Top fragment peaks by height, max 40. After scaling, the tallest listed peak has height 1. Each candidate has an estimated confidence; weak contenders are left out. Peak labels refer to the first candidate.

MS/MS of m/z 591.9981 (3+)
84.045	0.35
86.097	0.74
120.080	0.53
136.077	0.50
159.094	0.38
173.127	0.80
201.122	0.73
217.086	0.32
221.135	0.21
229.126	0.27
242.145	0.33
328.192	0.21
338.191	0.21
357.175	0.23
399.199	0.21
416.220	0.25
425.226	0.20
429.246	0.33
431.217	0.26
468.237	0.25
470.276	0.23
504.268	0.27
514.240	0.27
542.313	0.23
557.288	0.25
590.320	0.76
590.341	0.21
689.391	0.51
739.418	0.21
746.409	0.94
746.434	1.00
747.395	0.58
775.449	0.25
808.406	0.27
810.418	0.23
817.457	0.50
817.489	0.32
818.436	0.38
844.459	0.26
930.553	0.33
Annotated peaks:
| m/z | ion |
|---|---|
| 590.320 | y5 |
| 689.391 | y6 +V |
| 746.409 | y7 +G |
| 817.457 | y8 +A |
| 201.122 | b2 +TV |
| 429.246 | b4 +LD |
| 542.313 | b5 +L |
| 844.459 | b8 +QSS |
| 739.418 | b7-H2O |
| 173.127 | a2 |
| 328.192 | VLD internal |
| 416.220 | LQSS internal |
| 84.045 | Imm-E-H2O |
| 86.097 | Imm-L/I |
Candidate peptides:
  TVLDLQSSLAGVSENLK (90%)
Mods: none | Chemical formula: C76H132N20O28 | Theoretical neutral mass: 1772.9520 Da | Bonds covered: 8 of 16 | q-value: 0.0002 | Protein match: EMILIN-2 (EMILIN2, Q9BXX0) | Protein positions: 197-213 | Species: Homo sapiens | Order not shown by the fragments: T1-V2, L3-D4, Q6-S8, S13-K17

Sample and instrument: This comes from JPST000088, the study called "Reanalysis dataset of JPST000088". Species of origin: Homo sapiens. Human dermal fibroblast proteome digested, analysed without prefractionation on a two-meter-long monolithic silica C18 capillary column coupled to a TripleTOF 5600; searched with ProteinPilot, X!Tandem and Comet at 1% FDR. Digestion enzyme: trypsin. Measurements were performed with TripleTOF 5600 as the instrument.